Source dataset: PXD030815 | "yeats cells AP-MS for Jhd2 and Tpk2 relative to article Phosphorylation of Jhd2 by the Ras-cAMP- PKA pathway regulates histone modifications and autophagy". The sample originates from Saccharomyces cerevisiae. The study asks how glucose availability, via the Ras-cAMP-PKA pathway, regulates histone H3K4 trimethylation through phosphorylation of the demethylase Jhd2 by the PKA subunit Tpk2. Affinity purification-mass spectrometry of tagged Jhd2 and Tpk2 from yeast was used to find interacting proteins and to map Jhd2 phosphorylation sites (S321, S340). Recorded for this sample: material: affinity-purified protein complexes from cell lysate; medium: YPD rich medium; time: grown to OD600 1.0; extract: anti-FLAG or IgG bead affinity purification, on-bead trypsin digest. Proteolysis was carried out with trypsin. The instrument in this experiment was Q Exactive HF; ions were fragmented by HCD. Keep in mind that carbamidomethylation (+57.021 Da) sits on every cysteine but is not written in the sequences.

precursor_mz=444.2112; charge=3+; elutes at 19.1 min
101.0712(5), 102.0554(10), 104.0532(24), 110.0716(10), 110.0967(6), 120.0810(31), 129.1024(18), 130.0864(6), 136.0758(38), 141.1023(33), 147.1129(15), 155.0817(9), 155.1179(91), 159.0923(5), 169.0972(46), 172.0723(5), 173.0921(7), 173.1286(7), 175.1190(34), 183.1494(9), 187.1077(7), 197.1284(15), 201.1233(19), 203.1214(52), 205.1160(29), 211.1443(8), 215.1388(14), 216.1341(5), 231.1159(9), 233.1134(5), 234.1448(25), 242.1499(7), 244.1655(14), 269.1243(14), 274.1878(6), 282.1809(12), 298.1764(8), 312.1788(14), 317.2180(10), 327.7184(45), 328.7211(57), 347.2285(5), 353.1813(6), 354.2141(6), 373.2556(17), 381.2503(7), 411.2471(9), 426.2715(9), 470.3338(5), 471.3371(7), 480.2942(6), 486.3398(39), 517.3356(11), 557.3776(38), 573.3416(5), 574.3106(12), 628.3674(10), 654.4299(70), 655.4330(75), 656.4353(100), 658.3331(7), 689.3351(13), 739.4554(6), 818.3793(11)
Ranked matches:
1) MPGNIEDYVHR (prob. 90%)
Elemental formula: C57H87N17O18S; Error: -1.4 ppm; Matched intensity: 14%; Backbone bonds with an ion: 6 of 10; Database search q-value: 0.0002; Protein match: ATP-dependent RNA helicase DBP2 (DBP2, P24783); Location: 437-447; Measured neutral mass: 1329.612 Da; Peptide ends: one end was not made by the enzyme; Residues the ladder does not order: M1-I5
Fragment matches: imm. Y at 136.0758, y1 at 175.1190, imm. M at 104.0532, y2 at 312.1788, y5 at 689.3351, y4 at 574.3106, y6 at 818.3793, imm. E at 102.0554, imm. H at 110.0716, y3 at 411.2471